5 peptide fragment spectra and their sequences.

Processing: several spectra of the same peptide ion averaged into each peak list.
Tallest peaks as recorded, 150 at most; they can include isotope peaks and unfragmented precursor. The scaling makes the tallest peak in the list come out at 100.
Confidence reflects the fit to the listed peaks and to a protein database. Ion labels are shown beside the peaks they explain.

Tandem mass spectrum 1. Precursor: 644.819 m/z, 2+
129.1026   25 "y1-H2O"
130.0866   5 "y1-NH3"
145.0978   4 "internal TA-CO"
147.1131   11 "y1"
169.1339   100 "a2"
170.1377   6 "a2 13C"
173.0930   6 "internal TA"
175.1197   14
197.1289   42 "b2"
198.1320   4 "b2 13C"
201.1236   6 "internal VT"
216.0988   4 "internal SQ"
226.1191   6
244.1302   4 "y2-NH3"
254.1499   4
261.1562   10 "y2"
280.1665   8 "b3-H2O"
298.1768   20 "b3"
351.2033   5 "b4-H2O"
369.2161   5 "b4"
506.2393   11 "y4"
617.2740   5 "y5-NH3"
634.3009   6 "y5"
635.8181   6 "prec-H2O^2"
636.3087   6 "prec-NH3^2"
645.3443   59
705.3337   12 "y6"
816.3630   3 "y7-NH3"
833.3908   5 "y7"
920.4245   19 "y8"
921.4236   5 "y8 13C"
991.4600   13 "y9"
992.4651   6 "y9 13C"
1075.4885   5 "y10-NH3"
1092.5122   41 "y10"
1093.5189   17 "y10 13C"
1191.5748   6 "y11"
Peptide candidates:
1) PVTASQAQNMNK (99%)
Order not fixed by the main ion series: N9-M10

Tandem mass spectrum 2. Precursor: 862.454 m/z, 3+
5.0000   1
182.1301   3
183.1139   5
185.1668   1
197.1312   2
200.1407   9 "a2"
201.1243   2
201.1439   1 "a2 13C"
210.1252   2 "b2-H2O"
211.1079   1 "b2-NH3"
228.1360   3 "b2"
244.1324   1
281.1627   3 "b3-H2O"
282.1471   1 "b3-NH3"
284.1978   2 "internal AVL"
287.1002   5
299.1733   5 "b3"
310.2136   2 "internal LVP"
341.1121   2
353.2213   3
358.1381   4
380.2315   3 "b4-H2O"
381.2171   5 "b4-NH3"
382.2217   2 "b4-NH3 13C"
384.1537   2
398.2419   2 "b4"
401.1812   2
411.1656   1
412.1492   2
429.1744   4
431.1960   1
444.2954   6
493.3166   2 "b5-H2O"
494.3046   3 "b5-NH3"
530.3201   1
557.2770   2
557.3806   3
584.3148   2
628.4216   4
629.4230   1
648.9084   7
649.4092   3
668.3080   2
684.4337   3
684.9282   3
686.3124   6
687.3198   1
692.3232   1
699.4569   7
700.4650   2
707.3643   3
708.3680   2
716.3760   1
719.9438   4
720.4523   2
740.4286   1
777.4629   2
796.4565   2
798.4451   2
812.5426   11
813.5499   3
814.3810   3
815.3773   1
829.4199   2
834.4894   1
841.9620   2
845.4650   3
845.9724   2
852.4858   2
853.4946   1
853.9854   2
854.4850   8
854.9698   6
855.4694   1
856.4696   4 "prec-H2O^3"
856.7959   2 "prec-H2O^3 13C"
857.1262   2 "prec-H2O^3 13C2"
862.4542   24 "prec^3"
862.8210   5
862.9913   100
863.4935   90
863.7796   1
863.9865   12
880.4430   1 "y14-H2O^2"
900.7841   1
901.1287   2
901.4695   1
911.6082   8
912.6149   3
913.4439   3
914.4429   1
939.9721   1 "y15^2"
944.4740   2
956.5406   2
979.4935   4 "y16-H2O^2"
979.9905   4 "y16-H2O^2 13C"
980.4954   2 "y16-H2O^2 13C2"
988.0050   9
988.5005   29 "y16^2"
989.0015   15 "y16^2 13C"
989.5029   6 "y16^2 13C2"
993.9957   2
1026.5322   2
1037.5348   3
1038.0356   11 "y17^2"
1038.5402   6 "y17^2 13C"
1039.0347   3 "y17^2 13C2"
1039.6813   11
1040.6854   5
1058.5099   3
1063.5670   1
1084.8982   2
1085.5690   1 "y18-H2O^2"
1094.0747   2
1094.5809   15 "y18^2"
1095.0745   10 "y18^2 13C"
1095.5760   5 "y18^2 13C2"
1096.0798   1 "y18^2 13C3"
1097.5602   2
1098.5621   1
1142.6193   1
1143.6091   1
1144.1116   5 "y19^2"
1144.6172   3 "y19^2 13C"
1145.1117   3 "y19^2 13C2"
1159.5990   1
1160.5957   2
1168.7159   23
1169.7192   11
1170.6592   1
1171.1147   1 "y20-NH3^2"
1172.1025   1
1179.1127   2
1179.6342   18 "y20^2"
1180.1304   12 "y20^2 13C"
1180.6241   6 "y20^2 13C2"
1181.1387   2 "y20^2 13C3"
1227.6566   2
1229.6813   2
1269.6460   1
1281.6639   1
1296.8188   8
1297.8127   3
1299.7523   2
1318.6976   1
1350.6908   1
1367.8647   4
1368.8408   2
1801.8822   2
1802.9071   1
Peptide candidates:
1) QVAVLVPTTLLAQQHYDN(deam)FRDR (90%)
Order not fixed by the main ion series: Q1-V2, T8-R22

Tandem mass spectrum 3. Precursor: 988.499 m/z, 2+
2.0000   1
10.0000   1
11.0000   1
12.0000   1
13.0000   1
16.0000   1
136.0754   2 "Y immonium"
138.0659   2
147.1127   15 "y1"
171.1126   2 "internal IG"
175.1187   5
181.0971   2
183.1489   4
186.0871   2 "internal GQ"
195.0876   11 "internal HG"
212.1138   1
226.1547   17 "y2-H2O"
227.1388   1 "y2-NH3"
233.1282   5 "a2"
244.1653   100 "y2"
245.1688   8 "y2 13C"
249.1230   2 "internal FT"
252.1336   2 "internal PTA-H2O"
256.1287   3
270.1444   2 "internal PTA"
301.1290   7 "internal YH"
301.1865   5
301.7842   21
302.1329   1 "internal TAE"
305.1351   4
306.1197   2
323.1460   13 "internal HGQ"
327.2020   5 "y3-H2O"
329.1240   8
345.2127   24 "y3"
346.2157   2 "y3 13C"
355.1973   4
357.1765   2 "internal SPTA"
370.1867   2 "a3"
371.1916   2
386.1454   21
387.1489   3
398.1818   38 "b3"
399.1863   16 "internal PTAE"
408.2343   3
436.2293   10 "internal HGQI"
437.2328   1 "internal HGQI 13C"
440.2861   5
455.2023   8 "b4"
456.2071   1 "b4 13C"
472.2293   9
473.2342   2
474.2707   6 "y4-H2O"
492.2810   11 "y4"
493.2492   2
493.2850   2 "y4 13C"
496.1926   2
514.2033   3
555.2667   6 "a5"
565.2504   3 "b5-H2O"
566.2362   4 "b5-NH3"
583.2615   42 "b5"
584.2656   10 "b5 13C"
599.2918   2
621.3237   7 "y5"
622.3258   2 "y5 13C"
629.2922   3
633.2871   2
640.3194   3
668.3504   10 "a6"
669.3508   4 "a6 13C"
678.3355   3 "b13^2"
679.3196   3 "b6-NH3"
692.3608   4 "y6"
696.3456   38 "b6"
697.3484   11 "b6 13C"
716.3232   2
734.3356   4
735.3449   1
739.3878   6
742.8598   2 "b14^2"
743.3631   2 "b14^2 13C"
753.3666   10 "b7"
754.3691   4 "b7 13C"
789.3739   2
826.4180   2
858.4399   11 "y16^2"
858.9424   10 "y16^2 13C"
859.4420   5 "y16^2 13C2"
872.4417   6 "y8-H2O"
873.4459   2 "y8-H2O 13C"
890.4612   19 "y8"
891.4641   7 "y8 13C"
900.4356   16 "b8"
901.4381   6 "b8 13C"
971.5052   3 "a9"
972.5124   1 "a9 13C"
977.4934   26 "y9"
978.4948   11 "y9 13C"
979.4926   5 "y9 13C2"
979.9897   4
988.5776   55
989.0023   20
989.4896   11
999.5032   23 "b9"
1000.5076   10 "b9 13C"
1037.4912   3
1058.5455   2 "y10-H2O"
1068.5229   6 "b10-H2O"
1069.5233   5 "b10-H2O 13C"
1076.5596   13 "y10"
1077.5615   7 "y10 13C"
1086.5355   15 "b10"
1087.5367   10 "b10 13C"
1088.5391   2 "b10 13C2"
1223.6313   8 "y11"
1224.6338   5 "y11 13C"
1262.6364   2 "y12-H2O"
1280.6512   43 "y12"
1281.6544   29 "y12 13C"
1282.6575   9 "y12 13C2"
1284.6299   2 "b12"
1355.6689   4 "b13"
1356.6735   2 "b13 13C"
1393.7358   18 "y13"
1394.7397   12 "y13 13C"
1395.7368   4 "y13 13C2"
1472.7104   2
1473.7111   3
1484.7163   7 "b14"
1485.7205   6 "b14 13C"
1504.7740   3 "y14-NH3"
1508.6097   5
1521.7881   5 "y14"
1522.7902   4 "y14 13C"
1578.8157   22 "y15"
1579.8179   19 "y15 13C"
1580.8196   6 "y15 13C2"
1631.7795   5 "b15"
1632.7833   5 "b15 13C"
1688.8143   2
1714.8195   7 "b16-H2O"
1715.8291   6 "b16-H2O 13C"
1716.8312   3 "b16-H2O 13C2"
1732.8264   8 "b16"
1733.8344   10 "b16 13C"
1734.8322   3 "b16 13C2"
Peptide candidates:
1) PYHGQIGFVSPTAEFTPK (99%)
Order not fixed by the main ion series: P1-Y2, P11-T12

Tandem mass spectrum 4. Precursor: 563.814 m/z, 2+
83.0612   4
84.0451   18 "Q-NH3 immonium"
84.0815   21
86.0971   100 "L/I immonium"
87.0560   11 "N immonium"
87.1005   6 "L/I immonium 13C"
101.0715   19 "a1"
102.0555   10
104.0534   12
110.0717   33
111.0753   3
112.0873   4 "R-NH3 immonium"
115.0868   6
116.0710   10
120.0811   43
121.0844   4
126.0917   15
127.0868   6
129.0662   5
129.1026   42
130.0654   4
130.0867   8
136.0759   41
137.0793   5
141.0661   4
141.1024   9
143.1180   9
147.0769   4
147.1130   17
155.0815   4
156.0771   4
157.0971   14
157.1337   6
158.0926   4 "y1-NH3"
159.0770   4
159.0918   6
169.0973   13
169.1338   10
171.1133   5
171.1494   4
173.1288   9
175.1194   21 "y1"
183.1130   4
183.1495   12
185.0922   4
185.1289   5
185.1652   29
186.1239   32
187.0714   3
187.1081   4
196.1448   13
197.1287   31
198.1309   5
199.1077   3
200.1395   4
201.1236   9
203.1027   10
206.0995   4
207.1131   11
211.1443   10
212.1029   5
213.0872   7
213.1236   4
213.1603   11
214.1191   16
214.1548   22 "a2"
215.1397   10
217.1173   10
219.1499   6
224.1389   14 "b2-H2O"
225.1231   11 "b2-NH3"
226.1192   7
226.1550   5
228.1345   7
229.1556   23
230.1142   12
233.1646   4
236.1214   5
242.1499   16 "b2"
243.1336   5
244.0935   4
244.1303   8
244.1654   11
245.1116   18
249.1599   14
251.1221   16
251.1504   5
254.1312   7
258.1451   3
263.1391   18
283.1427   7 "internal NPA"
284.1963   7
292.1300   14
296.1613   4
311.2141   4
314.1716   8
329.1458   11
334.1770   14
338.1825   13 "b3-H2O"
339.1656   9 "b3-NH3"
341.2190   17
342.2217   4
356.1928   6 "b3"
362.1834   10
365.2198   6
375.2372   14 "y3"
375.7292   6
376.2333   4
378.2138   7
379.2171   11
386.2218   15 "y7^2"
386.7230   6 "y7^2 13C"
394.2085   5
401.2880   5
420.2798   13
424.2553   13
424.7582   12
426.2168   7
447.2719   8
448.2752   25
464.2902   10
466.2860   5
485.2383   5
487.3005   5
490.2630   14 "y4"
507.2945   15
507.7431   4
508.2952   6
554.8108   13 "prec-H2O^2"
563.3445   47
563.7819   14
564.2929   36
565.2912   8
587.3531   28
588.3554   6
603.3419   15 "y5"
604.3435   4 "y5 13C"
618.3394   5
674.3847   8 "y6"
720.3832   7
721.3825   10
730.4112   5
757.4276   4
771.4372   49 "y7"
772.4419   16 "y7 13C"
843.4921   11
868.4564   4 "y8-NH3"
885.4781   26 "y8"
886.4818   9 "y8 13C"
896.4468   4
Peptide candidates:
1) QLNPAIDLSR (99%)
Order not fixed by the main ion series: Q1-L2, L8-S9

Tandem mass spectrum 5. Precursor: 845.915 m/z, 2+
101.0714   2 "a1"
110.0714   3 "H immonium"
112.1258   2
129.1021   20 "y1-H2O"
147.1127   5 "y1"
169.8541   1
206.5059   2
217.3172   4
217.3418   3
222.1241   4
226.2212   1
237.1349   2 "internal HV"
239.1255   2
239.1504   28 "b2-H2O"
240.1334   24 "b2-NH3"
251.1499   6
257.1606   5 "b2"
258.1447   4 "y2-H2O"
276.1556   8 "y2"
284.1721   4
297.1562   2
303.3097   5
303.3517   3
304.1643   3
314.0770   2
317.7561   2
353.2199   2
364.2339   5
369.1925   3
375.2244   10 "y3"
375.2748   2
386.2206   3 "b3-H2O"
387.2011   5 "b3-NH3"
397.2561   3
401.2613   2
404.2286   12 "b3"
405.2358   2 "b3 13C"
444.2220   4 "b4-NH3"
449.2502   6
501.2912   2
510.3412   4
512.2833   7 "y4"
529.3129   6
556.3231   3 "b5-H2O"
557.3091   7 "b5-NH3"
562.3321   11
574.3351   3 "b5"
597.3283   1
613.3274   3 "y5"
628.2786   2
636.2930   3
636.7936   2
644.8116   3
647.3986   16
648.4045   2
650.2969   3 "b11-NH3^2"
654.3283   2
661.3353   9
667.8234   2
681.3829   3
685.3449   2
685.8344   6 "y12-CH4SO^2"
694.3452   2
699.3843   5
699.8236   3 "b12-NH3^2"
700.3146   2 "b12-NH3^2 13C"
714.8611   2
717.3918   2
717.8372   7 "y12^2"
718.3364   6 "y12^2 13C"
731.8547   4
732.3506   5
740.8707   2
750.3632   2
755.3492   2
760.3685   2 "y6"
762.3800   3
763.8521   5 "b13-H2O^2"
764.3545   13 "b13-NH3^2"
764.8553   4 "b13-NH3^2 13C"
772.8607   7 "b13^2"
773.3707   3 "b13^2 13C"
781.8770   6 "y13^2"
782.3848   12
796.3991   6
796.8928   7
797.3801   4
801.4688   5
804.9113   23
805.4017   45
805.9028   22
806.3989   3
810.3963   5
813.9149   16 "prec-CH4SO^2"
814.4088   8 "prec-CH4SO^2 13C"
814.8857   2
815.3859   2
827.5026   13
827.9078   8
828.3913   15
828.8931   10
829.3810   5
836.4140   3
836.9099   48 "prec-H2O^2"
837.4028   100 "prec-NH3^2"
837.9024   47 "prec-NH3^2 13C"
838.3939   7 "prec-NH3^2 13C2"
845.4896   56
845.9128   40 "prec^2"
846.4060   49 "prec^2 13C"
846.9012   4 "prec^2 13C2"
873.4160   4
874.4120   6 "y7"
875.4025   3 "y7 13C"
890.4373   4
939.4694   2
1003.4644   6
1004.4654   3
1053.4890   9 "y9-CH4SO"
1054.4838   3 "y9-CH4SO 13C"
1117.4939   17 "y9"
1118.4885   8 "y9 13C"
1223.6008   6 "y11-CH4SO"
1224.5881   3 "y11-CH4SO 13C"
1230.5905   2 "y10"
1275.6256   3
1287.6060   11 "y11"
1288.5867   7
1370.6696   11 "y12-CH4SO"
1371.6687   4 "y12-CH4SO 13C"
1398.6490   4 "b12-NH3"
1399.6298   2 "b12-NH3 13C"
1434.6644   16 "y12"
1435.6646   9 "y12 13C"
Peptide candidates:
1) QKFGINENM(ox)THVEK (99%)
Order not fixed by the main ion series: N6-E7

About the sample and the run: Sample from Escherichia coli. The method of fragmentation was HCD.